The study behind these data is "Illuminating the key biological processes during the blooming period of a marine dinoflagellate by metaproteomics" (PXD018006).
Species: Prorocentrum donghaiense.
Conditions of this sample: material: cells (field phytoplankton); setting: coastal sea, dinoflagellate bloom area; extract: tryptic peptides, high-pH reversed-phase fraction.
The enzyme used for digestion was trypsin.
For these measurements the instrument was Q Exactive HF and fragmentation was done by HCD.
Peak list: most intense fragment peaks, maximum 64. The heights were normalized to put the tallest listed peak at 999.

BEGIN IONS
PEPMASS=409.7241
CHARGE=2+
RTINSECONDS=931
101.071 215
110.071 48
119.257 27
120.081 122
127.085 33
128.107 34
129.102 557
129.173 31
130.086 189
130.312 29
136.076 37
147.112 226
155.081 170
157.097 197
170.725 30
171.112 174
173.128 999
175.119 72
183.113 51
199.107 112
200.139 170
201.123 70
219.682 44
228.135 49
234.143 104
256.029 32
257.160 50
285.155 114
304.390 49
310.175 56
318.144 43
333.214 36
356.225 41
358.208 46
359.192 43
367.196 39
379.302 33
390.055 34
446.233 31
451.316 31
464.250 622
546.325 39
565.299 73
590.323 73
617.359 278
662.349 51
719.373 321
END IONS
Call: VGPTPGYK (99%)
Modifications: none
Molecular formula: C38H59N9O11
Calculated mass: 817.4334 Da
Precursor mass error: +0.3 ppm
Share of listed intensity explained: 41%
Cleavages seen: 7 of 7
Order not shown by the fragments: none
Fragment ions:
129.102  a2
130.086  y1-17
136.076  Y immonium
147.112  y1
157.097  b2
310.175  y2
318.144  int(PGY)
367.196  y3
464.250  y4
565.299  y5
662.349  y6
719.373  y7